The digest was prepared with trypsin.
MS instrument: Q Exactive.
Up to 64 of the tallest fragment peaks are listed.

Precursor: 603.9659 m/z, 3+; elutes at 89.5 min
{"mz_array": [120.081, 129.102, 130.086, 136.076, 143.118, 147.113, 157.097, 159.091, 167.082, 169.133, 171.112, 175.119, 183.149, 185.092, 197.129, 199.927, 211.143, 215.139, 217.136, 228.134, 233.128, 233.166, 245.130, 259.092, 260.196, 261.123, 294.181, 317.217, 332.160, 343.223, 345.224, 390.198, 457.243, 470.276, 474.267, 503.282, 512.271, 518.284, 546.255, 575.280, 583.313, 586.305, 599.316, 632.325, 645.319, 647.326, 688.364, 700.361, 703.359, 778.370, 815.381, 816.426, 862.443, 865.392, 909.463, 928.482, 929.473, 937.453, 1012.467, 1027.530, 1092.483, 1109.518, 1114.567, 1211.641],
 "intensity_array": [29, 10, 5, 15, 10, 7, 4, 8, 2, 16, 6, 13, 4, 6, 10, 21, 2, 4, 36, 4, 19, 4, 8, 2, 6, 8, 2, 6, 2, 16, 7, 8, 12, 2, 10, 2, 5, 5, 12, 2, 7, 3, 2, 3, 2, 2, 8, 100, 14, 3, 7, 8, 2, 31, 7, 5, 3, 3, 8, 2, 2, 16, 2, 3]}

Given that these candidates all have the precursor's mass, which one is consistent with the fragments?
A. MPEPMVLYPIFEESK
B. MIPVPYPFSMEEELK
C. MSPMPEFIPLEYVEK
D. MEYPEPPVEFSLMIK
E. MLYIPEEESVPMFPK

Answer: B
Matches among the b and y ions: 1 for A, 9 for B, 1 for C, 2 for D and 4 for E.

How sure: 99%
Annotated peaks: 217.136 -> a2; 865.392 -> y7; 120.081 -> imm. F; 1109.518 -> y9; 136.076 -> imm. Y; 546.255 -> y9-H2O++; 457.243 -> internal PVPY; 129.102 -> y1-H2O; 245.130 -> b2; 1012.467 -> y8; 147.113 -> y1; 260.196 -> y2; 130.086 -> y1-NH3; 518.284 -> y4; 778.370 -> y6; 332.160 -> internal PFS; 647.326 -> y5; 294.181 -> internal PVP; 1092.483 -> y9-NH3
Further peaks fit a co-eluting peptide: GLLWEPSVLDPEEGIR, charge 3, m/z 603.98; its peaks: 171.112 -> b2; 175.119 -> y1; 345.224 -> y3; 470.276 -> b4; 474.267 -> y4; 599.316 -> b5; 700.361 -> y6; 1114.567 -> y10